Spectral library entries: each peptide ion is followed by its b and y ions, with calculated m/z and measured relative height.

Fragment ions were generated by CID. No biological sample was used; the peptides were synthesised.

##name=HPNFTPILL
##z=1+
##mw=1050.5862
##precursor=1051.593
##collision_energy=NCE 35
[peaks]
- productMz 455.323 | i 34 | annotation y4+
- productMz 496.230 | i 2 | annotation b4+
- productMz 556.370 | i 13 | annotation y5+
- productMz 597.278 | i 16 | annotation b5+
- productMz 694.331 | i 2 | annotation b6+
- productMz 703.439 | i 16 | annotation y6+
- productMz 807.415 | i 13 | annotation b7+
- productMz 817.482 | i 23 | annotation y7+
- productMz 914.535 | i 41 | annotation y8+
- productMz 920.499 | i 100 | annotation b8+

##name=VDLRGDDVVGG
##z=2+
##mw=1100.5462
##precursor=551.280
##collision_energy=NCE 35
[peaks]
- productMz 215.103 | i 2 | annotation b2+
- productMz 232.129 | i 11 | annotation y3+
- productMz 386.185 | i 2 | annotation b7++
- productMz 435.719 | i 31 | annotation b8++
- productMz 444.233 | i 2 | annotation y9++
- productMz 446.225 | i 2 | annotation y5+
- productMz 484.288 | i 4 | annotation b4+
- productMz 485.254 | i 96 | annotation b9++
- productMz 501.746 | i 2 | annotation y10++
- productMz 513.764 | i 46 | annotation b10++
- productMz 618.273 | i 2 | annotation y7+
- productMz 656.336 | i 6 | annotation b6+
- productMz 771.363 | i 10 | annotation b7+
- productMz 774.374 | i 1 | annotation y8+
- productMz 870.432 | i 100 | annotation b8+
- productMz 887.458 | i 2 | annotation y9+
- productMz 969.500 | i 32 | annotation b9+

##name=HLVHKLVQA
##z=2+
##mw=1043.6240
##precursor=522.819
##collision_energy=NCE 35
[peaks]
- productMz 218.114 | i 4 | annotation y2+
- productMz 251.150 | i 18 | annotation b2+
- productMz 317.182 | i 1 | annotation y3+
- productMz 348.214 | i 2 | annotation y6++
- productMz 350.219 | i 5 | annotation b3+
- productMz 397.748 | i 1 | annotation y7++
- productMz 414.266 | i 26 | annotation b7++
- productMz 430.266 | i 3 | annotation y4+
- productMz 454.290 | i 6 | annotation y8++
- productMz 478.295 | i 100 | annotation b8++
- productMz 487.278 | i 23 | annotation b4+
- productMz 558.361 | i 4 | annotation y5+
- productMz 615.373 | i 3 | annotation b5+
- productMz 695.420 | i 11 | annotation y6+
- productMz 728.457 | i 3 | annotation b6+
- productMz 794.488 | i 27 | annotation y7+
- productMz 827.525 | i 20 | annotation b7+
- productMz 907.572 | i 2 | annotation y8+

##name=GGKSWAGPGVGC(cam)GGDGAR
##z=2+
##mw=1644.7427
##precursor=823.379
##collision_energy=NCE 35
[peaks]
- productMz 303.178 | i 17 | annotation y3+
- productMz 330.177 | i 4 | annotation b4+
- productMz 399.698 | i 3 | annotation b9++
- productMz 418.204 | i 2 | annotation y4+
- productMz 424.688 | i 3 | annotation y9++
- productMz 449.233 | i 2 | annotation b10++
- productMz 477.743 | i 2 | annotation b11++
- productMz 501.725 | i 3 | annotation y11++
- productMz 516.257 | i 14 | annotation b5+
- productMz 530.235 | i 6 | annotation y12++
- productMz 532.247 | i 6 | annotation y6+
- productMz 557.759 | i 2 | annotation b12++
- productMz 565.754 | i 4 | annotation y13++
- productMz 586.269 | i 2 | annotation b13++
- productMz 587.294 | i 27 | annotation b6+
- productMz 614.780 | i 1 | annotation b14++
- productMz 644.315 | i 18 | annotation b7+
- productMz 658.794 | i 8 | annotation y14++
- productMz 672.294 | i 4 | annotation b15++
- productMz 692.278 | i 7 | annotation y7+
- productMz 700.804 | i 4 | annotation b16++
- productMz 702.310 | i 5 | annotation y15++
- productMz 736.323 | i 5 | annotation b17++
- productMz 741.368 | i 8 | annotation b8+
- productMz 749.299 | i 64 | annotation y8+
- productMz 766.357 | i 17 | annotation y16++
- productMz 794.868 | i 21 | annotation y17++
- productMz 798.389 | i 7 | annotation b9+
- productMz 848.368 | i 7 | annotation y9+
- productMz 897.458 | i 25 | annotation b10+
- productMz 905.389 | i 6 | annotation y10+
- productMz 954.479 | i 4 | annotation b11+
- productMz 1002.442 | i 57 | annotation y11+
- productMz 1059.464 | i 100 | annotation y12+
- productMz 1114.510 | i 3 | annotation b12+
- productMz 1130.501 | i 48 | annotation y13+
- productMz 1171.531 | i 3 | annotation b13+
- productMz 1228.553 | i 2 | annotation b14+
- productMz 1316.580 | i 20 | annotation y14+
- productMz 1343.580 | i 33 | annotation b15+
- productMz 1400.601 | i 1 | annotation b16+
- productMz 1403.612 | i 13 | annotation y15+
- productMz 1471.638 | i 4 | annotation b17+

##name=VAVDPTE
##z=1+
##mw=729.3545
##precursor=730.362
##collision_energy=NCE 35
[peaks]
- productMz 249.108 | i 9 | annotation y2+
- productMz 346.161 | i 100 | annotation y3+
- productMz 385.208 | i 12 | annotation b4+
- productMz 461.188 | i 47 | annotation y4+
- productMz 482.261 | i 6 | annotation b5+
- productMz 560.256 | i 12 | annotation y5+
- productMz 583.309 | i 20 | annotation b6+
- productMz 631.293 | i 3 | annotation y6+

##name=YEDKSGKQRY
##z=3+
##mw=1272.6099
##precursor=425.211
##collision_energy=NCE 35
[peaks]
- productMz 293.113 | i 12 | annotation b2+
- productMz 326.182 | i 1 | annotation y5++
- productMz 338.182 | i 1 | annotation y2+
- productMz 369.698 | i 5 | annotation y6++
- productMz 404.695 | i 6 | annotation b7++
- productMz 408.140 | i 8 | annotation b3+
- productMz 433.746 | i 22 | annotation y7++
- productMz 466.241 | i 10 | annotation y3+
- productMz 491.259 | i 100 | annotation y8++
- productMz 536.235 | i 1 | annotation b4+
- productMz 546.775 | i 19 | annotation b9++
- productMz 555.781 | i 46 | annotation y9++
- productMz 651.357 | i 1 | annotation y5+
- productMz 738.389 | i 4 | annotation y6+